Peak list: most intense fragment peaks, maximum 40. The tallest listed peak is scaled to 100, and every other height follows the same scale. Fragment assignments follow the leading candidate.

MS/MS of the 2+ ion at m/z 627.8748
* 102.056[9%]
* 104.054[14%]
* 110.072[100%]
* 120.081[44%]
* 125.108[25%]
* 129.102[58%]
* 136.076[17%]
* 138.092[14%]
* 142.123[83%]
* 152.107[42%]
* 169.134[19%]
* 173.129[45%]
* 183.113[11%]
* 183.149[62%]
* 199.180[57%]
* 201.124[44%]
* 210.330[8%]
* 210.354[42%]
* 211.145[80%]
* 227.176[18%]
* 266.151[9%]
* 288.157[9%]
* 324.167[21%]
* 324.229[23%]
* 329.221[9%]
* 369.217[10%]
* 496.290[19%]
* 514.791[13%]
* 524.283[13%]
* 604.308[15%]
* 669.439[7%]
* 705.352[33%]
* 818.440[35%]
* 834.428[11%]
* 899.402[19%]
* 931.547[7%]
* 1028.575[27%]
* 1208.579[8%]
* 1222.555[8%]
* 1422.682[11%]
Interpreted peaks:
| m/z | ion |
|---|---|
| 129.102 | y1-H2O |
| 199.180 | a2 |
| 227.176 | b2 |
| 324.229 | b3 |
| 514.791 | y10++ |
| 604.308 | y6 |
| 705.352 | y7 |
| 818.440 | y8 |
| 1028.575 | y10 |
ID: LIPLITGGSQQK
Match probability: 90%
Calculated mass: 1253.7343 Da
Error: +0.6 ppm
Backbone bonds with an ion: 5 of 11
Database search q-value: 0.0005
Source protein: Putative cysteine desulfurase IscS 2 (iscS2, O34874)
Residues: 220-231
Taxon: Bacillus subtilis

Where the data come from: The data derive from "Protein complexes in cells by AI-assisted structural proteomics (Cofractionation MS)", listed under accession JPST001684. The biological material was derived from Bacillus subtilis subsp. subtilis str. 168. Recorded for this sample: strain: 168. Proteins were cut into peptides with trypsin. What were the spectra measured on? Q Exactive.